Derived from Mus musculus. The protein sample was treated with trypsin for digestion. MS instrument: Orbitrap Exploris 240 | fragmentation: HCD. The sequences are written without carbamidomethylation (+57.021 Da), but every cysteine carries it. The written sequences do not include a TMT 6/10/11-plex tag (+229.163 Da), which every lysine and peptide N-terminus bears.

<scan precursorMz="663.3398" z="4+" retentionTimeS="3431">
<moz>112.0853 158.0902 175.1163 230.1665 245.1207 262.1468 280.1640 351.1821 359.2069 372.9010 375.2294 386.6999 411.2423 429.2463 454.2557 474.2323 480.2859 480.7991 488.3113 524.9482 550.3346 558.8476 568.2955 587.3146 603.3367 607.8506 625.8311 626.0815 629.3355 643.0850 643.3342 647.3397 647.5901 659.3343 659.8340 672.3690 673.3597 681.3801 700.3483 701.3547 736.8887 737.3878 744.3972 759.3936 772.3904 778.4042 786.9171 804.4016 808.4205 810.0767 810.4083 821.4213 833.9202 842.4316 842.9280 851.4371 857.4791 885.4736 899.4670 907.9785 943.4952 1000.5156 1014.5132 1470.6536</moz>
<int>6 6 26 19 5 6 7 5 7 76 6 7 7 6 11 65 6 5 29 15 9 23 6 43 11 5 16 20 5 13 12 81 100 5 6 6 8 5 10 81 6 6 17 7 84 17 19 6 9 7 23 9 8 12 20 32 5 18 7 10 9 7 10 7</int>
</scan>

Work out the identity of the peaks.
y(1) at 175.12, y(2) at 262.15, y(3) at 375.23, y(4) at 488.31, y(5) at 603.34, y(7)(2+) at 558.85, y(7)(3+) at 372.90, y(8)(3+) at 411.24, y(9)(3+) at 454.26, b(1) at 359.21, b(2) at 474.23, b(3) at 587.31, b(4) at 701.35, b(5) at 772.39, b(6) at 885.47, b(7) at 1014.51, y(1)-17 at 158.09, y(2)-17 at 245.12, y(7)-17(2+) at 550.33, y(8)-17(2+) at 607.85, y(9)-17(2+) at 672.37, y(10)-17(2+) at 736.89, y(11)-17(2+) at 810.41, b(11)-64 at 1470.65, a(4) at 673.36, a(5) at 744.40, a(6) at 857.48, precursor-64(4+) at 647.34, immonium R-17 at 112.09, whole tag at 230.17, precursor-64(4+)+i at 647.59, y(10)-17(2+)+i at 737.39

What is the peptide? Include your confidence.
EDINAIEM[Oxidation]EEDKRDLISR
Reliability: 0.99